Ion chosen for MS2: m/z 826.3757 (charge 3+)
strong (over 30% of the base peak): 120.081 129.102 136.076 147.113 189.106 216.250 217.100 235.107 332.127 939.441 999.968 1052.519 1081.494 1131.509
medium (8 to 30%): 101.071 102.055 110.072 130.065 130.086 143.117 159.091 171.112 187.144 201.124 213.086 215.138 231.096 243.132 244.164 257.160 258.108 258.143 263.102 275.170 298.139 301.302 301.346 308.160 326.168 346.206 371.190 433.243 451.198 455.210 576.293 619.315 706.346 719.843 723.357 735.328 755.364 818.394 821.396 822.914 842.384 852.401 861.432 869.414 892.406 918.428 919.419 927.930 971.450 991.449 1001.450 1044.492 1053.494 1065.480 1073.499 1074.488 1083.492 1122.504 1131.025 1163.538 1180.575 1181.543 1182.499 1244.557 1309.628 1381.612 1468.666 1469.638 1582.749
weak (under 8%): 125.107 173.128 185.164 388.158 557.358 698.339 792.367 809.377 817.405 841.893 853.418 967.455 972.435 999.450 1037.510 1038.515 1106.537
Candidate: LCDFGSATTISHYPDYSWSAQK [99%]
PTMs: none
Theoretical neutral mass: 2476.1005 Da
Error: +1.9 ppm
Explained intensity: 56%
Bonds covered: 19 of 21
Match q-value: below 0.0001
Source protein: Cyclin-G-associated kinase (Gak, Q99KY4)
Location: 189-210
Species: Mus musculus
What each peak is: 101.071 [imm(Q)], 110.072 [imm(H)], 120.081 [imm(F)], 129.102 [y1-H2O], 130.086 [y1-NH3], 136.076 [imm(Y)], 147.113 [y1], 159.091 [imm(W)], 173.128 [IS-CO internal], 187.144 [TI-CO internal], 189.106 [a2], 201.124 [IS internal], 213.086 [PD internal], 215.138 [TI internal], 217.100 [b2], 235.107 [DF-CO internal], 257.160 [y2-H2O], 258.143 [y2-NH3], 263.102 [DF internal], 275.170 [y2], 332.127 [b3], 346.206 [y3], 388.158 [SHY internal], 433.243 [y4], 619.315 [y5], 706.346 [y6], 841.893 [y14++], 852.401 [y7-NH3], 869.414 [y7], 892.406 [y15++], 919.419 [y16-NH3++], 927.930 [y16++], 971.450 [y17++], 991.449 [b10-H2O], 999.968 [y18++], 1073.499 [y19++], 1081.494 [y9], 1122.504 [y20-NH3++], 1131.025 [y20++], 1182.499 [y21++], 1244.557 [y10], 1381.612 [y11], 1468.666 [y12]

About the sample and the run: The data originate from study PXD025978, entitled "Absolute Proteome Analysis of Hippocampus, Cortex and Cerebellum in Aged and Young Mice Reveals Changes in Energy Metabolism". Source organism: Mus musculus. Experimental condition: strain: C57BL/10J; extract: SDS lysate, MED FASP LysC and trypsin digest. The protein sample was treated with trypsin for digestion. Spectra from Q Exactive HF, fragmentation method HCD.